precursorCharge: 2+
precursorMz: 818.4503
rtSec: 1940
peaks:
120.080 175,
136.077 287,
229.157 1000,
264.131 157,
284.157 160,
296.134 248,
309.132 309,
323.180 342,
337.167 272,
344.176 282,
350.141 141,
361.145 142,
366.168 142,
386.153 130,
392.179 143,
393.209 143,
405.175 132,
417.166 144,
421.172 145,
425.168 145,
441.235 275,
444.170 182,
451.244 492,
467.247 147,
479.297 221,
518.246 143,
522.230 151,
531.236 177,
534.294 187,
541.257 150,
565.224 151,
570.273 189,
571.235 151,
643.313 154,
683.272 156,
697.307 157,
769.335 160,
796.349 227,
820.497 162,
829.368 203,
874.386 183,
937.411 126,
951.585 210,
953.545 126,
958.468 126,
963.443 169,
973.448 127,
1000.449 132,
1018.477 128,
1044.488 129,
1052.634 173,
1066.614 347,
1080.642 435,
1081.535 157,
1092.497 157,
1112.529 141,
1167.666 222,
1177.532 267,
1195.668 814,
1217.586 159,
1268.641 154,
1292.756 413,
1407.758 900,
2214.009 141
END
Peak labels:
  229.157 y2 +PI
  344.176 y3 +D
  441.235 y4 +P
  570.273 y5 +E
  953.545 b9
  1066.614 b10 +L
  1195.668 b11 +E
  1407.758 b13 +PD
  1167.666 a11
Candidate peptides:
1) DPAVIRSLTLEPDPI - probable, 90%
PTMs: none | Backbone bonds with an ion: 5 of 14 | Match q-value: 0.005 | Organism: Homo sapiens | Neutral mass: 1634.886 Da | Order not fixed by the main ion series: D1-T9, P14-I15

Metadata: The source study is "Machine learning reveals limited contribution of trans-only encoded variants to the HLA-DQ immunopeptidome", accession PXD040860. The biological source of the sample is Homo sapiens. Sample details: run type: fraction series; strain: IHW09093; material: HLA-homozygous B lymphoblastoid cells; medium: RPMI with 15% fetal bovine serum and sodium pyruvate; extract: HLA-DQ-bound peptides (SPVL3 antibody affinity eluate); fraction: RP-HPLC fraction 24. No protease digestion was performed before the peptides were measured. Instrument = TripleTOF 5600.